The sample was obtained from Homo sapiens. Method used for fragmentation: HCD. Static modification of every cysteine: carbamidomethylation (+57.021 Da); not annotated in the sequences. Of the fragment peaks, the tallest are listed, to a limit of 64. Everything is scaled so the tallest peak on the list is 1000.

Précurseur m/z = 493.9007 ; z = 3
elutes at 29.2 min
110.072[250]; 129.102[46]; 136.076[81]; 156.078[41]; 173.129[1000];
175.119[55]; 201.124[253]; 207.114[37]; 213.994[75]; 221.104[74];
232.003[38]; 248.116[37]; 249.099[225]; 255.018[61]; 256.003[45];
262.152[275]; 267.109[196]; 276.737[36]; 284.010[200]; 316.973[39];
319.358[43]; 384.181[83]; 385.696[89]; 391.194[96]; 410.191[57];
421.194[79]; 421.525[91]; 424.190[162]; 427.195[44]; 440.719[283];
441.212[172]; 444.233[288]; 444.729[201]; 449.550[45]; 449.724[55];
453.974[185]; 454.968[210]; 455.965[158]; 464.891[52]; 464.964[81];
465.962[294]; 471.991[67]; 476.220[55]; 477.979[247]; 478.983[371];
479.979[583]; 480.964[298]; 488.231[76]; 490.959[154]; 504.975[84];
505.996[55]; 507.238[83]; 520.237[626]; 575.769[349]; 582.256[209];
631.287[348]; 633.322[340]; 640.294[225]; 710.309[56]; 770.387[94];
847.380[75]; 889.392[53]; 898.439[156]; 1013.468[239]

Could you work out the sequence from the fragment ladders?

In neutral form, the 3+ precursor at m/z 493.9007 has a mass of 1478.680 Da.

Stepping through the y ions from the C-terminus, beginning from water plus a proton (19.018):
y1 175.119: +156.101 = R
y2 262.152: +87.033 = S
y3 391.194: +129.042 = E
y4 520.237: +129.043 = E
y5 633.322: +113.085 = L/I
y6 770.387: +137.065 = H
y7 898.439: +128.052 = Q
y8 1013.468: +115.029 = a mass that would fit D
What is left from the last y ion to MH+: 466.22 = an unassigned stretch

b ions: N-terminus first, starting mass one proton (1.007):
b2 201.124: +200.117 = possibly L/I + S, or T + V (order not shown)
b? 582.256: +381.132 = an unassigned stretch
b? 710.309: +128.053 = Q
b? 847.380: +137.071 = H

The complement of y 1013.468 lies 266.10 from b 201.124: possibly E + H (order not shown)

Together the steps give <gap 200.117><gap 266.10><gap 115.029>QHLEESR, with each open stretch written as its mass. Any L could be I.

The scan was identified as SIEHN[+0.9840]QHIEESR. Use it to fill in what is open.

200.117: SI, 200.116 by calculation
266.10: EH, 266.102 by calculation
115.029: N[+0.9840], 115.027 by calculation
The whole peptide comes to 1478.675 Da, against 1478.680 measured.

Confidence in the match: 99%
Peaks accounted for:
175.119	y1+
262.152	y2+
391.194	y3+
520.237	y4+
633.322	y5+
770.387	y6+
385.696	y6++
898.439	y7+
449.724	y7++
1013.468	y8+
507.238	y8++
575.769	y9++
384.181	y9+++
640.294	y10++
427.195	y10+++
464.891	y11+++
201.124	b2+
582.256	b5+
710.309	b6+
847.380	b7+
424.190	b7++
440.719	y7-H2O++
441.212	y7-NH3++
631.287	y10-H2O++
173.129	a2+
249.099	int. EH-H2O
267.109	int. EH
110.072	H immonium